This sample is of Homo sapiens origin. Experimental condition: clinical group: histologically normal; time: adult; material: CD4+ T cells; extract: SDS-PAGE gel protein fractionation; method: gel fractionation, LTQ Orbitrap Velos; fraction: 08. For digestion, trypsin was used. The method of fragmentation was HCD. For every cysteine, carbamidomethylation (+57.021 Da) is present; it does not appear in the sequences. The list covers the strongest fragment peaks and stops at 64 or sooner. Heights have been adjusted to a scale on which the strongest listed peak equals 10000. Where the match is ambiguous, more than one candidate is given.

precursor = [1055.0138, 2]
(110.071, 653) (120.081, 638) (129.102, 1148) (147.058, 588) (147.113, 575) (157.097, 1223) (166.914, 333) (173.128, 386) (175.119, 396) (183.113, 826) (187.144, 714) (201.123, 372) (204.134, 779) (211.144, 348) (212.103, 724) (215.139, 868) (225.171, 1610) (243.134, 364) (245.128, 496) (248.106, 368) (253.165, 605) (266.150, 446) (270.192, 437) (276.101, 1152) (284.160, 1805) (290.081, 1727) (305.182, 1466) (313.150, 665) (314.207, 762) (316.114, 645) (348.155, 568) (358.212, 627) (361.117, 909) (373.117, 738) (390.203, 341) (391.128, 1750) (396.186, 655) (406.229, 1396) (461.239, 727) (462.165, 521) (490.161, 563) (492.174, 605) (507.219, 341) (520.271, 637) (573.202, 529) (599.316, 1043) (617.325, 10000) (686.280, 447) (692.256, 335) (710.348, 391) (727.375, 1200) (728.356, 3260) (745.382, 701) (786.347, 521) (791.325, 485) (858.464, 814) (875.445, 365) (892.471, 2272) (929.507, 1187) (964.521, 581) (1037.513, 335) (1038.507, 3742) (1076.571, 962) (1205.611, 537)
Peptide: [+43.0058]-VTTMDAELEFAIQPNTTGK, very high
Modifications: carbamylation on the N-terminus
Formula: C90H145N23O33S
Calculated mass: 2108.0096 Da
Precursor mass error: +1.6 ppm
Matched intensity: 50%
Backbone bonds with an ion: 12 of 18
Precursor neutral mass: 2108.013 Da
Order taken from the database: V1-E7
Peak assignments:
617.325: y6
728.356: y7-NH3
305.182: y3
406.229: y4
727.375: y7-H2O
929.507: y9
129.102: y1-H2O
599.316: y6-H2O
1076.571: y10
215.139: EL-CO internal
858.464: y8
204.134: y2
461.239: LEFA internal
212.103: PN internal
745.382: y7
313.150: PNT internal
316.114: DAE internal
120.081: imm(F)
520.271: y5
147.113: y1
348.155: EFA internal
1205.611: y11
791.325: b7
243.134: EL internal
390.203: LEF internal